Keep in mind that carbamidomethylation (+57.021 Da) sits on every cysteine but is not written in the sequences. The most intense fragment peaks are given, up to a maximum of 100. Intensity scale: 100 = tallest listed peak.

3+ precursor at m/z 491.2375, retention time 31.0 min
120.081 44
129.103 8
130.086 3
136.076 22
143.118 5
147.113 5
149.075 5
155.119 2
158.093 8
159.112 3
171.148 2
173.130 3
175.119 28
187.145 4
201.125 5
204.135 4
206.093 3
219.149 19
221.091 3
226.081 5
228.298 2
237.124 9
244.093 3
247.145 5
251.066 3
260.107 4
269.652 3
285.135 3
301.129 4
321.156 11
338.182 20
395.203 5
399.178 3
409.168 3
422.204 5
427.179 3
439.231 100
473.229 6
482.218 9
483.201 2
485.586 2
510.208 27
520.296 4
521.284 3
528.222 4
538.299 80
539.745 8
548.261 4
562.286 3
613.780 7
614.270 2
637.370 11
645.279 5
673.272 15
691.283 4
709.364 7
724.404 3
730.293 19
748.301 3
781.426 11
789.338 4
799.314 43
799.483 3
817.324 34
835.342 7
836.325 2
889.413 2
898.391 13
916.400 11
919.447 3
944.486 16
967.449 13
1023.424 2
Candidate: ENFHYGSVVTYR
Confidence in the match: very strong, 99%
Not ruled out: none close
Elemental formula: C67H94N18O20
Calculated mass: 1470.6892 Da
Share of listed intensity explained: 69%
Bonds covered: 9 of 11
Protein's organism: Homo sapiens
Neutral mass: 1470.691 Da
Labelled peaks: immonium F 120.081 | immonium Y 136.076 | y1-NH3 158.093 | internal VT-CO 173.130 | y1 175.119 | internal VT 201.125 | internal YG 221.091 | b2-H2O 226.081 | b2 244.093 | y4++ 269.652 | internal FH 285.135 | internal HY 301.129 | y2-NH3 321.156 | y2 338.182 | internal NFH 399.178 | b7-H2O++ 409.168 | y3-NH3 422.204 | y3 439.231 | b4-H2O 510.208 | y4-H2O 520.296 | b4 528.222 | y4 538.299 | y5 637.370 | b5-H2O 673.272 | b5 691.283 | y6 724.404 | b6-H2O 730.293 | b6 748.301 | y7 781.426 | b7-H2O 817.324 | b7 835.342 | b8-H2O 916.400 | y8 944.486

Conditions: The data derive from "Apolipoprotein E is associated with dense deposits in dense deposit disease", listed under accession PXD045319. Biological source: Homo sapiens. Enzymatic digestion was performed using trypsin.